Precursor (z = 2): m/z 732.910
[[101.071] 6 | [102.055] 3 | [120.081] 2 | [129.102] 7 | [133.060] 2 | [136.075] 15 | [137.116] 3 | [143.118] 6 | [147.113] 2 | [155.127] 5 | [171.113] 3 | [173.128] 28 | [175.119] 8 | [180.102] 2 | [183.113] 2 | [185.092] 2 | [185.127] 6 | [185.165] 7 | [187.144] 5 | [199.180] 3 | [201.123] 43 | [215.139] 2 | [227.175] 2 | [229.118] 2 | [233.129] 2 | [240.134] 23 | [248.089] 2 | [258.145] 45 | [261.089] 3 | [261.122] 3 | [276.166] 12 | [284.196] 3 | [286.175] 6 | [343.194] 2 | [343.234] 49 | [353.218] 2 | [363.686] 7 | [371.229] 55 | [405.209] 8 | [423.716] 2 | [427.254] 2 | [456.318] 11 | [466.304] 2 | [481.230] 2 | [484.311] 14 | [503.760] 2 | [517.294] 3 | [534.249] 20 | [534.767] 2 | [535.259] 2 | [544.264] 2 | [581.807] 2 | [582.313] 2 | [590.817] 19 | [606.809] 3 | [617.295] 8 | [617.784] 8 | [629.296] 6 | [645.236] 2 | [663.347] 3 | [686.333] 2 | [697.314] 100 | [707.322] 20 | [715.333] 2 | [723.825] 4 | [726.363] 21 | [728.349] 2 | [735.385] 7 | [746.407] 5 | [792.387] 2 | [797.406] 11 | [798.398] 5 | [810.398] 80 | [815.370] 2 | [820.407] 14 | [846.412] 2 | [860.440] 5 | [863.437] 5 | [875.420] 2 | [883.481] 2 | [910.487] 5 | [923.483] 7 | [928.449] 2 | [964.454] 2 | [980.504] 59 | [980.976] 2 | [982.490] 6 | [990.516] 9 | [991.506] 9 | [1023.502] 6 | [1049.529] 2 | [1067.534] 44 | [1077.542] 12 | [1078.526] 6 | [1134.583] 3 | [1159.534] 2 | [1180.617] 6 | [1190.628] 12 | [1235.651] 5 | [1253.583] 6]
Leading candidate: KRISGLIYEETR, probability 99%
Formula: C64H109N19O20
Calculated mass: 1463.8096 Da
Bonds covered: 10 of 11
Protein: Histone H4 (H4C1, P62805)
Location: 45-56
Taxon: Homo sapiens
Neutral mass: 1463.805 Da
Order taken from the database: K1-R2
Assignments:
mz,ion
697.314,y5
810.398,y6
980.504,y8
371.229,internal ISGL
258.145,internal ISG
1067.534,y9
240.134,internal ISG-H2O
534.249,y4
590.817,y10++
136.075,imm. Y
276.166,y2
175.119,y1
405.209,y3
923.483,y7
1180.617,y10
284.196,internal GLI
102.055,imm. E
582.313,y10-H2O++ 13C
792.387,y6-H2O
1049.529,y9-H2O
581.807,y10-H2O++

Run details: The sample analysed here came from Homo sapiens. Fragmented using HCD.